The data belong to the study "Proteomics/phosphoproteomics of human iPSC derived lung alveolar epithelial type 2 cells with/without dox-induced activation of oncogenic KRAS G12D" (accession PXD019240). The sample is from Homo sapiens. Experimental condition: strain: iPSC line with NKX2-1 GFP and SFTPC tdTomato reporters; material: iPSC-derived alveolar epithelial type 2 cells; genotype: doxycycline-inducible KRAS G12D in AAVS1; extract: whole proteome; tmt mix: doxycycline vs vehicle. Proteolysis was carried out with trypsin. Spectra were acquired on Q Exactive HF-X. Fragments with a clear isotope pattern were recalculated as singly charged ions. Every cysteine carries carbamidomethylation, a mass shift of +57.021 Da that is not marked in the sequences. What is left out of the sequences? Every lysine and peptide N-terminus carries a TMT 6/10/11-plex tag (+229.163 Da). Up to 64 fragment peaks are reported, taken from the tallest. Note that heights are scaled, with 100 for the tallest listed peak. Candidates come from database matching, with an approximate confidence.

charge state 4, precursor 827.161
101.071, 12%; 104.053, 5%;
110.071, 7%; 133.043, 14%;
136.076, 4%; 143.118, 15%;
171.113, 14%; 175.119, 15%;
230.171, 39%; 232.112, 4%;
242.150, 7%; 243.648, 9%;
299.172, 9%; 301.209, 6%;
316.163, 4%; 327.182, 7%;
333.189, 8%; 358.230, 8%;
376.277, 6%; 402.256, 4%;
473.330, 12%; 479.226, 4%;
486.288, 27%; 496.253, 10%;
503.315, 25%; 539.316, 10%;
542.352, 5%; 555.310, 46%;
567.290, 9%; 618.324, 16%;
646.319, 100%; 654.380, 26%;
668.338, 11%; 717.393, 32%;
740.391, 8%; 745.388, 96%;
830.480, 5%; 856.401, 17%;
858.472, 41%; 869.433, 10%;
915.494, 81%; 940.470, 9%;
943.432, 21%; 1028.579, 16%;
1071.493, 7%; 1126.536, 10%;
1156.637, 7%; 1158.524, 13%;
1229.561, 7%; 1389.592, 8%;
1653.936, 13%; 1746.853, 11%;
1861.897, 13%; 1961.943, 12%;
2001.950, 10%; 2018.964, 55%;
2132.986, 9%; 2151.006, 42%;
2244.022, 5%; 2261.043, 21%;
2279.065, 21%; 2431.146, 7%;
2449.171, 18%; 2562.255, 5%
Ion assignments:
  646.319 b(4)+
  745.388 b(5)+
  915.494 b(7)+
  2018.964 y(17)+
  858.472 b(6)+
  230.171 whole tag
  717.393 a(5)+
  486.288 b(3)+
  943.432 y(9)+
  2261.043 y(19)-NH3+
  856.401 y(8)+
  1028.579 b(8)+
  618.324 a(4)+
  143.118 int(IG-CO)
  175.119 y(1)+
  171.113 int(IG)
  133.043 imm. C(cam)
  1158.524 y(11)+
  101.071 imm. Q
  1961.943 y(16)+
  668.338 y(6)+
  1746.853 y(14)+
  496.253 y(4)+
  2001.950 y(17)-NH3+
  2132.986 y(18)-NH3+
  567.290 y(5)+
  299.172 int(GLQ)
  333.189 y(3)+
  1389.592 y(13)+
  358.230 b(2)+
  242.150 int(LQ)
  1229.561 y(12)+
  1071.493 y(10)+
  1156.637 b(9)+
  2431.146 y(21)-NH3+
  301.209 b(1)+
  830.480 a(6)+
  104.053 imm. M
  136.076 imm. Y
  479.226 y(4)-NH3+
  316.163 y(3)-NH3+
Match: AGQCVIGLQMGTNKCASQSGMTAYGTR
Conf.: 99%
PTMs: only the fixed ones | Elemental formula: C130[13C]8H231N39[15N]2O44S4 | Theoretical neutral mass: 3304.6191 Da | Share of listed intensity explained: 72% | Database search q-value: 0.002 | Protein match: Calponin-2 (CNN2, Q99439) | Residues: 161-187 | Organism: Homo sapiens